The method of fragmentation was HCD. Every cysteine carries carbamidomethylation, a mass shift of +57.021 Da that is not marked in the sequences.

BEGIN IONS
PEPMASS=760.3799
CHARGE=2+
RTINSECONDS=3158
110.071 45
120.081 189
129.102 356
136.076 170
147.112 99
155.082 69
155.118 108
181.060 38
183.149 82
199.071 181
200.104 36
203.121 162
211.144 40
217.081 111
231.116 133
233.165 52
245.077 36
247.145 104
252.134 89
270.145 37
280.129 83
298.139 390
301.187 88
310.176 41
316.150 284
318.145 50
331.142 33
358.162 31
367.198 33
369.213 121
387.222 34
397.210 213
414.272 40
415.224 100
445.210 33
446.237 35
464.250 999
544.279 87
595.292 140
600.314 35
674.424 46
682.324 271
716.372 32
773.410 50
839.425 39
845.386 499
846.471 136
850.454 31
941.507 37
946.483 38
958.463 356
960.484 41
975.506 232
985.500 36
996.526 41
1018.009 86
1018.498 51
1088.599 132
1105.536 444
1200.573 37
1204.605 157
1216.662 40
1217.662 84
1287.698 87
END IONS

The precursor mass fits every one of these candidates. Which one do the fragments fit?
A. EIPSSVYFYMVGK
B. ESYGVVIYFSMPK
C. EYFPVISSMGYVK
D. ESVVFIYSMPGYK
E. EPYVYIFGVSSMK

Choice D, ESVVFIYSMPGYK. Count the b and y ions that match: 1 for A, 2 for B, 1 for C, 12 for D and 1 for E.

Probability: 0.99
Peak annotations: 464.250 (y4) | 845.386 (y7) | 1105.536 (y9) | 298.139 (b3-H2O) | 958.463 (y8) | 129.102 (y1-H2O) | 316.150 (b3) | 682.324 (y6) | 397.210 (b4-H2O) | 120.081 (Imm-F) | 199.071 (b2-H2O) | 136.076 (Imm-Y) | 1204.605 (y10) | 595.292 (y5) | 217.081 (b2) | 247.145 (int VF) | 147.112 (y1) | 544.279 (b5-H2O) | 155.082 (int PG) | 318.145 (int PGY) | 310.176 (y2) | 446.237 (y4-H2O) | 367.198 (y3)